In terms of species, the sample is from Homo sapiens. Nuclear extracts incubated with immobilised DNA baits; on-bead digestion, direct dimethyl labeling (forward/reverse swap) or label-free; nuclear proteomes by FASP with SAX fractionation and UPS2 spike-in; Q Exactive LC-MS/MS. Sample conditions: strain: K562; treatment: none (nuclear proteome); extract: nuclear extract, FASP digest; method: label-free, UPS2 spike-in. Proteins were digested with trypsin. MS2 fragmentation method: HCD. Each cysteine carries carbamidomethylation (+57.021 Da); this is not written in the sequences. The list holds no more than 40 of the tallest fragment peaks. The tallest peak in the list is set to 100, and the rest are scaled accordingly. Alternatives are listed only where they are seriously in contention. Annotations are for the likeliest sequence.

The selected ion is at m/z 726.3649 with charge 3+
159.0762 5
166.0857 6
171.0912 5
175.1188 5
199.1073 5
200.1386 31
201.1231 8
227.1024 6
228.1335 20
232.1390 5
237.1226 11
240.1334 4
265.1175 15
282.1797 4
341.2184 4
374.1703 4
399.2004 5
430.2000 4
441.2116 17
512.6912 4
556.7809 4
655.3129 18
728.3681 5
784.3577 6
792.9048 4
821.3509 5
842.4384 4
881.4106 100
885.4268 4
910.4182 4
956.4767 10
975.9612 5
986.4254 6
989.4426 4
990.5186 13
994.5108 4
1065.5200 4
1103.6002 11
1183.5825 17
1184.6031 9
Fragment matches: 175.12 (y1); 199.11 (int PE-28); 200.14 (a2); 227.10 (int PE); 228.13 (b2); 232.14 (y2); 282.18 (int AIP); 341.22 (b3); 374.17 (int PEF); 441.21 (y7(2+)); 556.78 (b9(2+)); 655.31 (y5); 784.36 (y6); 881.41 (y7); 910.42 (y15-17(2+)); 994.51 (y8); 1065.52 (y9); 1183.58 (b10)
Proposed sequence: NIIQEEEKQAIPEFFEGR
Confidence: 0.99
Elemental formula: C97H149N25O32 | Calculated mass: 2176.0800 Da | Precursor mass error: -3.3 ppm | Intensity explained: 64% | Taxon: Homo sapiens | Observed mass: 2176.073 Da